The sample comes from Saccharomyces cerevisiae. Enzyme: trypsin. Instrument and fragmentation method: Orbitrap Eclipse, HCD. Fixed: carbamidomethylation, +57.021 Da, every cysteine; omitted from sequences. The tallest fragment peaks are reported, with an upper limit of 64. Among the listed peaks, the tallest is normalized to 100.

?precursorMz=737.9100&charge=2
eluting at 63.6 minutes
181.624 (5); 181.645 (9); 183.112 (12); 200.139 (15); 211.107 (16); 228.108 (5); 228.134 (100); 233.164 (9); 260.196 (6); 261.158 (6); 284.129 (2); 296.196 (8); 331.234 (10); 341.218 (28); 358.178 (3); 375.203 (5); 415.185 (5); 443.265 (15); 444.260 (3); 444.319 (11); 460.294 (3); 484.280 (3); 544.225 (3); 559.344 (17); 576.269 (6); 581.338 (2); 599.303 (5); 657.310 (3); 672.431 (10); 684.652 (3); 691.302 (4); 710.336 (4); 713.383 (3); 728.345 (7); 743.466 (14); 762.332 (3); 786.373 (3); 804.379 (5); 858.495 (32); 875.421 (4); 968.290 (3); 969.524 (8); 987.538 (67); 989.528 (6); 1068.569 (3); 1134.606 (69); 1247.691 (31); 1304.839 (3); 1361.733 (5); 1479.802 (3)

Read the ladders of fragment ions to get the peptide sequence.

The 2+ precursor ion, m/z 737.9100, has neutral mass 1473.805 Da.

y ladder as read from the C-terminus, with water plus a proton (19.018) as the base:
y2 260.196: +241.178 = a gap that could be K + L/I
y3 331.234: +71.038 = A
y4 444.319: +113.085 = L/I
y5 559.344: +115.025 = D
y6 672.431: +113.087 = L/I
y7 743.466: +71.035 = A
y8 858.495: +115.029 = D
y9 987.538: +129.043 = E
y10 1134.606: +147.068 = F
y11 1247.691: +113.085 = L/I
y12 1361.733: +114.042 = N
Last y ion to whole peptide (MH+): 113.08 = L/I

Start at 1.007 (a proton) and follow the b series from the N-terminus:
b2 228.134: +227.127 = a gap that could be A + R, or L/I + N, or Q + V
b3 341.218: +113.084 = L/I

Result: LNLFEDALDLA[241.178 Da], incomplete where a mass is shown. Mass does not tell L from I, so L stands for either.

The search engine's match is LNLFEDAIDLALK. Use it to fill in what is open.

LK weighs 241.179, for the gap of 241.178.
Whole peptide: calculated 1473.808 Da, measured 1473.805.

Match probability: 0.99
Explained peaks: 200.139: a(2), 211.107: b(2)-NH3, 228.134: b(2), 260.196: y(2), 331.234: y(3), 341.218: b(3), 375.203: int. NLF, 415.185: int. DAID, 444.319: y(4), 559.344: y(5), 672.431: y(6), 743.466: y(7), 786.373: b(7)-NH3, 858.495: y(8), 969.524: y(9)-H2O, 987.538: y(9), 1134.606: y(10), 1247.691: y(11), 1361.733: y(12)